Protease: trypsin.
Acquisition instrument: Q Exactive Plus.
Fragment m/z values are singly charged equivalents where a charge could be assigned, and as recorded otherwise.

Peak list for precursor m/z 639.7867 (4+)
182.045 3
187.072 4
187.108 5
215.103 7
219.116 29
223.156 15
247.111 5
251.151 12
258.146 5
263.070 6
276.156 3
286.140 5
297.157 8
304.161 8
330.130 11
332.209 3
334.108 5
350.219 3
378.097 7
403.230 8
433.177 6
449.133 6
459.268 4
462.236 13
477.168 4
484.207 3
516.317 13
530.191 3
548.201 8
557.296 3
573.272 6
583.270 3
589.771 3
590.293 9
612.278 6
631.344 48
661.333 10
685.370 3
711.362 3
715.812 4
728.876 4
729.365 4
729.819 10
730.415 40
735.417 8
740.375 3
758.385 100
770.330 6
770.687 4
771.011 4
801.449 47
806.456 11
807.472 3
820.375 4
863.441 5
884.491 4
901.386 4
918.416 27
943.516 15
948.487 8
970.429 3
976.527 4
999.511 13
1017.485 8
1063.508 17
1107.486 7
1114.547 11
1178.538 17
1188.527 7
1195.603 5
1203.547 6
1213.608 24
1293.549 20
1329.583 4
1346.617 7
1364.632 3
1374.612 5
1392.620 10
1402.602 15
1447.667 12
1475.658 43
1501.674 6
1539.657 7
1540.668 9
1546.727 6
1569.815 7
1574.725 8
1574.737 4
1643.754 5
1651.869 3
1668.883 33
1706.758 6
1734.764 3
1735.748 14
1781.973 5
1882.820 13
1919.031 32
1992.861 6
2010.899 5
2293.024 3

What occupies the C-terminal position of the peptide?
Lysine [K].

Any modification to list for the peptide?
Yes, it carries oxidation on M1 and carbamidomethylation on C15.

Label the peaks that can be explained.
219.12 is a_2; 247.11 is b_2; 258.15 is y_2-H2O; 276.16 is y_2; 286.14 is internal-VDA; 297.16 is internal-PAQ; 433.18 is b_4; 462.24 is y_3; 573.27 is y_4-NH3; 590.29 is y_4; 612.28 is internal-PAQWE; 661.33 is y_5; 740.38 is y_6-H2O; 758.39 is y_6; 770.33 is b_13++; 770.69 is y_19+++; 901.39 is y_7-NH3; 918.42 is y_7; 1017.49 is y_8; 1203.55 is y_10; 1346.62 is b_12-CH4SO; 1475.66 is b_13-CH4SO; 1539.66 is b_13; 1540.67 is b_13 iso1; 1574.73 is b_14-CH4SO; 1734.76 is b_15-CH4SO; 1735.75 is y_14; 1882.82 is y_15; 1992.86 is y_16-H2O

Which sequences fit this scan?
M[Oxidation]VDALQFHEEHGEVC[Carbamidomethyl]PAQWEK, probability 99%

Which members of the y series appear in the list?
y2, y3, y4, y5, y6, y7, y8, y10, y14, y15 and y19.

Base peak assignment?
At m/z 758.385 the ion is y_6, which denotes the last 6 residues (PAQWEK), charge 1+.

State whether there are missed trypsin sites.
None present.